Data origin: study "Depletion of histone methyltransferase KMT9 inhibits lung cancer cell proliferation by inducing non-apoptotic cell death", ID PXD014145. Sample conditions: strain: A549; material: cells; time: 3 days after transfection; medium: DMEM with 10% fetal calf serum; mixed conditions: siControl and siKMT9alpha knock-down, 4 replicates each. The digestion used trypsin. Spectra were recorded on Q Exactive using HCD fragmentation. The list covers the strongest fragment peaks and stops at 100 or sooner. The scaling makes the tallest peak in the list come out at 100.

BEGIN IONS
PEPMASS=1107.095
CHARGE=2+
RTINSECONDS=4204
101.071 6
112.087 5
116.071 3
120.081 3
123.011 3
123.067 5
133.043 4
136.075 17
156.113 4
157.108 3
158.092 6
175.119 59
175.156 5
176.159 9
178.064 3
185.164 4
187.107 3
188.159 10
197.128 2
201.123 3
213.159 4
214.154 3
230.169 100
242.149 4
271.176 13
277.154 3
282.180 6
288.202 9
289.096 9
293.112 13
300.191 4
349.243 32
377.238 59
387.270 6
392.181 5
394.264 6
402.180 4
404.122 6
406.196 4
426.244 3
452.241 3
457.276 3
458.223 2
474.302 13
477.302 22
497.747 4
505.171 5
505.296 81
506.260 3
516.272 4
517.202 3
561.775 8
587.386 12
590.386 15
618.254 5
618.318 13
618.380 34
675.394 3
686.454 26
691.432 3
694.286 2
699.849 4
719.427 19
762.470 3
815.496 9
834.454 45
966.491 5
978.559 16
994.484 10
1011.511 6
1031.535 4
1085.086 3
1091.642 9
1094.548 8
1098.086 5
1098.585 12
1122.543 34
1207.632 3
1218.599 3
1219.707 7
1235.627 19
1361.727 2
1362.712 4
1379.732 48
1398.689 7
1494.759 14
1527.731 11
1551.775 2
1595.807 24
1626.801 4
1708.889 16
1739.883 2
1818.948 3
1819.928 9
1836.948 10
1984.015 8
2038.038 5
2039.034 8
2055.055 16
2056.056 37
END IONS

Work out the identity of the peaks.
101.071 -> Imm-Q | 112.087 -> Imm-R-NH3 | 120.081 -> Imm-F | 133.043 -> Imm-C(cam) | 136.075 -> Imm-Y | 157.108 -> y1-H2O | 158.092 -> y1-NH3 | 175.119 -> y1 | 185.164 -> int(VL-CO) | 187.107 -> int(SV) | 201.123 -> int(LS) | 213.159 -> int(VL) | 214.154 -> int(QL-CO) | 230.169 -> intact tag | 242.149 -> int(QL) | 271.176 -> y2-NH3 | 277.154 -> int(IY) | 282.180 -> int(VLS-H2O) | 288.202 -> y2 | 289.096 -> int(C[Carbamidomethyl]Q) | 293.112 -> int(YE) | 300.191 -> int(VLS) | 349.243 -> a1 | 377.238 -> b1 | 387.270 -> y3 | 392.181 -> int(YEV) | 402.180 -> int(C[Carbamidomethyl]QI) | 404.122 -> int(DC[Carbamidomethyl]Q) | 406.196 -> int(IYE) | 457.276 -> y4-NH3 | 458.223 -> int(QLTD) | 474.302 -> y4 | 477.302 -> a2 | 505.171 -> int(TDC[Carbamidomethyl]Q) | 505.296 -> b2 | 587.386 -> y5 | 590.386 -> a3 | 618.380 -> b3 | 686.454 -> y6 | 691.432 -> a4 | 719.427 -> b4 | 815.496 -> y7 | 834.454 -> b5 | 966.491 -> a6 | 978.559 -> y8 | 994.484 -> b6 | 1091.642 -> y9 | 1094.548 -> a7 | 1098.086 -> precursor-H2O^2 | 1098.585 -> precursor-NH3^2 | 1122.543 -> b7 | 1207.632 -> a8 | 1218.599 -> b8-NH3 | 1219.707 -> y10 | 1235.627 -> b8 | 1361.727 -> y11-H2O | 1362.712 -> y11-NH3 | 1379.732 -> y11 | 1398.689 -> b9 | 1494.759 -> y12 | 1527.731 -> b10 | 1595.807 -> y13 | 1626.801 -> b11 | 1708.889 -> y14 | 1739.883 -> b12 | 1818.948 -> y15-H2O | 1819.928 -> y15-NH3 | 1836.948 -> y15

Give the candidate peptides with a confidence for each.
1) [TMT6plex]-FQLTDC[Carbamidomethyl]QIYEVLSVIR (confident)

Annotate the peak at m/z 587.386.
m/z 587.386 corresponds to y5, i.e. the last 5 residues (LSVIR), charge 1+.

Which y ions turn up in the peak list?
y1, y2, y3, y4, y5, y6, y7, y8, y9, y10, y11, y12, y13, y14 and y15.